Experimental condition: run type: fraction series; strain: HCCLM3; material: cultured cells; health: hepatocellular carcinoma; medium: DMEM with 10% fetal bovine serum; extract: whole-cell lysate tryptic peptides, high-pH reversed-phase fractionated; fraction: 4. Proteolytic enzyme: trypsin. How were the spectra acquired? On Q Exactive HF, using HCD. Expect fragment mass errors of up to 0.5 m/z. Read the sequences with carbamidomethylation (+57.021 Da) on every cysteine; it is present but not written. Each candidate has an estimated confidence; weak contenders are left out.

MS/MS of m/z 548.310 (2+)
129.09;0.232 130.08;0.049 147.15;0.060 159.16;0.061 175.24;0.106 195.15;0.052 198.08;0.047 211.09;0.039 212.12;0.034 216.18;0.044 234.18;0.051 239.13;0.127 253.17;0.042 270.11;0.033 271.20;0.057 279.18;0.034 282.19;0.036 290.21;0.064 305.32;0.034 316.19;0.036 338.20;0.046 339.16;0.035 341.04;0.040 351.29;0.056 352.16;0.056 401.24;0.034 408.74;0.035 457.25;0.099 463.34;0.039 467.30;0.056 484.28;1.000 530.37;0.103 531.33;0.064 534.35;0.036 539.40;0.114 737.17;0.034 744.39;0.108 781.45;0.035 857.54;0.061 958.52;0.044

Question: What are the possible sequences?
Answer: HTLPLASAASK [near certain]

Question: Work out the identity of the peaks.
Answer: [(129.09, "y1-H2O"), (147.15, "y1"), (211.09, "a2"), (216.18, "y2-H2O"), (234.18, "y2"), (239.13, "b2"), (305.32, "y3"), (352.16, "b3"), (463.34, "y5"), (539.40, "precursor-H2O²⁺"), (744.39, "y8"), (857.54, "y9"), (958.52, "y10")]

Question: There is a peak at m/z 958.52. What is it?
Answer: The peak at m/z 958.52 comes from y10, that is, the last 10 residues (TLPLASAASK), charge 1+.

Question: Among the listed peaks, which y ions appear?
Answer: y1, y2, y3, y5, y8, y9 and y10.

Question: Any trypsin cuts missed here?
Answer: No, none.

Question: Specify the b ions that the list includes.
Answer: b2 and b3.